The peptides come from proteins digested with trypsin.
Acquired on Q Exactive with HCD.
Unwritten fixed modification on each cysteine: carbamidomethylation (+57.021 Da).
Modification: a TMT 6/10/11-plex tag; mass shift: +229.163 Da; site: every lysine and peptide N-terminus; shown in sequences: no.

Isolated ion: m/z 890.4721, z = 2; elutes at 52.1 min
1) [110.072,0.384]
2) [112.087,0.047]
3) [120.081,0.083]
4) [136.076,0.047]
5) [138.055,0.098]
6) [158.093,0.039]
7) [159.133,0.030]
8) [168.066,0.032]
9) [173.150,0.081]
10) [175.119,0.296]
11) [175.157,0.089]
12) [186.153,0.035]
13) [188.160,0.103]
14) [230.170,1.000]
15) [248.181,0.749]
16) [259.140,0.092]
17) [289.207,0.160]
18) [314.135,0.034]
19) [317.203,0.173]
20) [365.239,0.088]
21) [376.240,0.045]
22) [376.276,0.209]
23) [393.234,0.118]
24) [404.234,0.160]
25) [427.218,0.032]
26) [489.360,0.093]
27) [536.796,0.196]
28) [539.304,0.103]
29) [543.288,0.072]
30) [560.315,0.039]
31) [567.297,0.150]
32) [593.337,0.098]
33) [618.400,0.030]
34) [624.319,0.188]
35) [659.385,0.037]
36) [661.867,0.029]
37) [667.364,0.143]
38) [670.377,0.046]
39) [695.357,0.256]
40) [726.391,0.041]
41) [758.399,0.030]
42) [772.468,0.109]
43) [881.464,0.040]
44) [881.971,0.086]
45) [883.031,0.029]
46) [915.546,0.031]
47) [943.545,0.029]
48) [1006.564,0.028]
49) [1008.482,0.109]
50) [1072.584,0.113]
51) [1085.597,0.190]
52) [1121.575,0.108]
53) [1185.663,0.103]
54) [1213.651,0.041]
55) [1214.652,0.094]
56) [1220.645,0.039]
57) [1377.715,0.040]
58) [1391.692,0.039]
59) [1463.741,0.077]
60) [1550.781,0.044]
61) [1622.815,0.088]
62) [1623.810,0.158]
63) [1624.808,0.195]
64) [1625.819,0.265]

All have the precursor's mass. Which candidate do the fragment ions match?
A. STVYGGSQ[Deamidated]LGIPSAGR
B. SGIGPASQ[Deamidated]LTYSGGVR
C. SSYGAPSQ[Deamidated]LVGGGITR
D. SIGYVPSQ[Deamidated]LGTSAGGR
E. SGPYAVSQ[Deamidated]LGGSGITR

Choose C, SSYGAPSQ[Deamidated]LVGGGITR. Match counts for b and y ions: 4 for A, 3 for B, 16 for C, 3 for D and 4 for E.

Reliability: 0.95
Fragment ions: 175.12 y1, 560.32 y6, 659.39 y7, 772.47 y8, 1085.60 y11, 1213.65 y13, 1463.74 y15, 317.20 b1, 404.23 b2, 567.30 b3, 624.32 b4, 695.36 b5, 1008.48 b8, 1121.58 b9, 1220.65 b10, 1391.69 b13, 158.09 y1-NH3, 259.14 y2-NH3, 543.29 y6-NH3, 289.21 a1, 376.24 a2, 539.30 a3, 667.36 a5, 881.46 prec-H2O++, 881.97 prec-NH3++, 314.14 internal PSQ[Deamidated], 427.22 internal PSQ[Deamidated]L, 112.09 Imm-R-NH3, 136.08 Imm-Y, 230.17 whole tag